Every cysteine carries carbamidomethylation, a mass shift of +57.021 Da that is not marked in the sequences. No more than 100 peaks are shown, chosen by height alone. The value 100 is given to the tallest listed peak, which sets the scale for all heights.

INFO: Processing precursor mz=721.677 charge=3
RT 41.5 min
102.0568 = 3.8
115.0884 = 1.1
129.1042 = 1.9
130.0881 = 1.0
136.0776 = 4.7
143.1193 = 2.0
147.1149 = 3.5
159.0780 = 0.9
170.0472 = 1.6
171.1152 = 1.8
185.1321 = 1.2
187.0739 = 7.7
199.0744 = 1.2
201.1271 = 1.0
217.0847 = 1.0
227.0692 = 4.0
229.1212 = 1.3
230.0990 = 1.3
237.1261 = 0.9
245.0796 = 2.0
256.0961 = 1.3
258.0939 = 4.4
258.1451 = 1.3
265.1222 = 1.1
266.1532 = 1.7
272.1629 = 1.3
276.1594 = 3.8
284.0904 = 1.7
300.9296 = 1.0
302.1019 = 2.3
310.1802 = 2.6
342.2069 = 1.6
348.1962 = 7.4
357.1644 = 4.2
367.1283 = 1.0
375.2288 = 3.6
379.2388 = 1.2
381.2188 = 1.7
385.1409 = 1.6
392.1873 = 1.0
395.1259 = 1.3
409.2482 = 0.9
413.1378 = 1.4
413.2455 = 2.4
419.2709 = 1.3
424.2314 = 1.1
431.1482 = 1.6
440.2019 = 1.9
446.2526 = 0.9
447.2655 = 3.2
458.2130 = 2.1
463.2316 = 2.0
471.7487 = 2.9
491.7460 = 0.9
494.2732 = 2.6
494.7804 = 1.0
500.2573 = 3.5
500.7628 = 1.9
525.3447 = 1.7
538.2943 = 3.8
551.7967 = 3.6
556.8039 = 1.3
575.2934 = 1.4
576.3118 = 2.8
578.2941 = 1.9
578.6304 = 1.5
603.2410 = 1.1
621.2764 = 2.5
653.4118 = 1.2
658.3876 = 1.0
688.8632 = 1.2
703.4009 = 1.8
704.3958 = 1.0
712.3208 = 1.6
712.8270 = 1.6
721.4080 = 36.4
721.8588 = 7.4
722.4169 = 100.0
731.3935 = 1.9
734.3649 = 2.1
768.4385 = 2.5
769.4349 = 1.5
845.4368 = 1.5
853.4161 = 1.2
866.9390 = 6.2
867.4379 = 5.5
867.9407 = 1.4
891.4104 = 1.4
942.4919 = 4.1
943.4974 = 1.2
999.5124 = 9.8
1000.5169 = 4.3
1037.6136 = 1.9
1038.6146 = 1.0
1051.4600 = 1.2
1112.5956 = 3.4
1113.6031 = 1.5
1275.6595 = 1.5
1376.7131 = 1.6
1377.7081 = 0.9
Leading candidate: EDGEPCVTYIGPNGAGHYVK
Conf.: very high
Alternative assignments: -
Formula: C94H139N25O32S | Calculated mass: 2161.9739 Da | Precursor neutral mass: 2162.009 Da
Peak identities: 147.1149 [y1], 409.2482 [y3], 731.3935 [y7], 845.4368 [y8], 942.4919 [y9], 471.7487 [y9^2+], 999.5124 [y10], 500.2573 [y10^2+], 1112.5956 [y11], 556.8039 [y11^2+], 1275.6595 [y12], 1376.7131 [y13], 688.8632 [y13^2+], 866.9390 [y16^2+], 245.0796 [b2], 302.1019 [b3], 431.1482 [b4], 129.1042 [y1-H2O], 130.0881 [y1-NH3], 463.2316 [y9-NH3^2+], 491.7460 [y10-NH3^2+], 227.0692 [b2-H2O], 284.0904 [b3-H2O], 413.1378 [b4-H2O], 102.0568 [a1], 217.0847 [a2], 357.1644 [internal PCV], 458.2130 [internal PCVT], 621.2764 [internal PCVTY], 734.3649 [internal PCVTYI], 136.0776 [Imm-Y], 500.7628 [y10^2+ M+1], 867.4379 [y16^2+ M+1], 867.9407 [y16^2+ M+2], 943.4974 [y9 M+1], 1000.5169 [y10 M+1], 1113.6031 [y11 M+1], 1377.7081 [y13 M+1]

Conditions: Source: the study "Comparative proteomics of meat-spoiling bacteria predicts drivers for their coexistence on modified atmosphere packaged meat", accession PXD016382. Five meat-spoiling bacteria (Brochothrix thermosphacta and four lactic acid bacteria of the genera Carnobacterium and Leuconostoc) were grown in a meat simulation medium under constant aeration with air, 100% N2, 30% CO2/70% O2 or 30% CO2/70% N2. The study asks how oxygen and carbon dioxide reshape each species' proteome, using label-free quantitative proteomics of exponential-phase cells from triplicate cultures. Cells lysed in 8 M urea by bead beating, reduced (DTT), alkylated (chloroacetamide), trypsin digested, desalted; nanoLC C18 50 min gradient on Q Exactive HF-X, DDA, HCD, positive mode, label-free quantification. The sample: material: bacterial cells; medium: meat simulation medium; time: exponential growth phase. The sample was digested using trypsin. The fragmentation method was HCD, and the measurements were made on Q Exactive HF-X.